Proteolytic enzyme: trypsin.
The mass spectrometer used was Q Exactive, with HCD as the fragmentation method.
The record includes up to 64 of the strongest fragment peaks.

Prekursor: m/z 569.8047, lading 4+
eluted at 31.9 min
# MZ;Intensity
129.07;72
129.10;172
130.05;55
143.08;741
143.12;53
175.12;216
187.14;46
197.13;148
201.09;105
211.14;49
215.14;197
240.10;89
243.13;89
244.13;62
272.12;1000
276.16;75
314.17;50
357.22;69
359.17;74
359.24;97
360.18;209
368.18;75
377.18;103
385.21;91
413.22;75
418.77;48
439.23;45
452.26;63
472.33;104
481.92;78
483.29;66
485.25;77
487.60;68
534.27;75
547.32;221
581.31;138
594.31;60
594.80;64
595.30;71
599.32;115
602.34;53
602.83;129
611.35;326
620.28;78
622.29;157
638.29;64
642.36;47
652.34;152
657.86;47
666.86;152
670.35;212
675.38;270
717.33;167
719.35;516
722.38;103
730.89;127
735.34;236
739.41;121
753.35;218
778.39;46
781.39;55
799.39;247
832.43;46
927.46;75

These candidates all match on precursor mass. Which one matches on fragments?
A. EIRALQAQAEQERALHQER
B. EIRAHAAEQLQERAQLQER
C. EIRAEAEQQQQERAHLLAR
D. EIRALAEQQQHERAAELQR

C, sequence EIRAEAEQQQQERAHLLAR. Count the b and y ions that match: 2 for A, 2 for B, 14 for C and 3 for D.

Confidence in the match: 99%
Peak assignments: 272.12 (internal AEA) | 611.35 (y10++) | 675.38 (y11++) | 799.39 (b7+) | 547.32 (y9++) | 175.12 (y1+) | 670.35 (b6+) | 215.14 (a2+) | 652.34 (b6-H2O+) | 666.86 (y11-NH3++) | 581.31 (b5-H2O+) | 602.83 (y10-NH3++) | 730.89 (y12-NH3++) | 739.41 (y12++) | 599.32 (b5+) | 472.33 (y4+) | 359.24 (y3+) | 243.13 (b2+) | 927.46 (b8+) | 483.29 (y8++) | 452.26 (b4-H2O+) | 781.39 (b7-H2O+) | 602.34 (y10-H2O++) | 418.77 (y7++) | 642.36 (a6+)